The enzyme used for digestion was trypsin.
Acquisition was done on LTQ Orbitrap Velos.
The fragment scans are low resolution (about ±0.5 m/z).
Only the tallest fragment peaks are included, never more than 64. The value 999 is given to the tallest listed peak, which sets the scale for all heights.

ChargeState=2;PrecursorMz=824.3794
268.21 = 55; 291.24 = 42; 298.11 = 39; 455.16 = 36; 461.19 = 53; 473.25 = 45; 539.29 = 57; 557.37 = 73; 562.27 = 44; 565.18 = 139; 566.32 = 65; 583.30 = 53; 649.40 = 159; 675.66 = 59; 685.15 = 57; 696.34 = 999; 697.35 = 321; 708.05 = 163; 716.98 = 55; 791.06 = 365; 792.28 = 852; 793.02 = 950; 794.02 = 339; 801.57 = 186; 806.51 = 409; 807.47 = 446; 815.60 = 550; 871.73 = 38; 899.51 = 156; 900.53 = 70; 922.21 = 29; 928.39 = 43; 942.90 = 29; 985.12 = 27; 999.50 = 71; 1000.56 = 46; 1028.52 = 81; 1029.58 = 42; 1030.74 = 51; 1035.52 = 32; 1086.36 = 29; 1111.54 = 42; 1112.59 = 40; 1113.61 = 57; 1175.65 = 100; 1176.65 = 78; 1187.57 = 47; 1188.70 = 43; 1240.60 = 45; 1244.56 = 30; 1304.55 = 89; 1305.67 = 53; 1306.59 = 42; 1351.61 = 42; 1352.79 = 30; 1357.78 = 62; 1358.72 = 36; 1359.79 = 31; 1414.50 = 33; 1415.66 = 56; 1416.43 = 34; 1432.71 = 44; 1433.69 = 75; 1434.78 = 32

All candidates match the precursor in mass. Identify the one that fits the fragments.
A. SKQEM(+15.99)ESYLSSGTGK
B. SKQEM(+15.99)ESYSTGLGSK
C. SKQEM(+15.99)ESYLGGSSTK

B, peptide SKQEM(+15.99)ESYSTGLGSK. b and y ions with a match: 10 for A, 18 for B and 10 for C.

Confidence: near certain
Ions assigned:
| m/z | ion |
|---|---|
| 291.24 | y(3) |
| 461.19 | y(5) |
| 473.25 | b(4) |
| 562.27 | y(6) |
| 649.40 | y(7) |
| 708.05 | b(13)²⁺ or y(13)-H2O²⁺ |
| 716.98 | y(13)²⁺ |
| 815.60 | precursor-H2O²⁺ |
| 899.51 | y(9) |
| 900.53 | y(9) M+1 |
| 999.50 | b(8) |
| 1000.56 | b(8) M+1 |
| 1028.52 | y(10) |
| 1029.58 | y(10) M+1 |
| 1086.36 | b(9) |
| 1175.65 | y(11) |
| 1176.65 | y(11) M+1 |
| 1187.57 | b(10) |
| 1188.70 | b(10) M+1 |
| 1244.56 | b(11) |
| 1304.55 | y(12) |
| 1305.67 | y(12) M+1 |
| 1357.78 | b(12) |
| 1358.72 | b(12) M+1 |
| 1415.66 | y(13)-NH3 |
| 1432.71 | y(13) |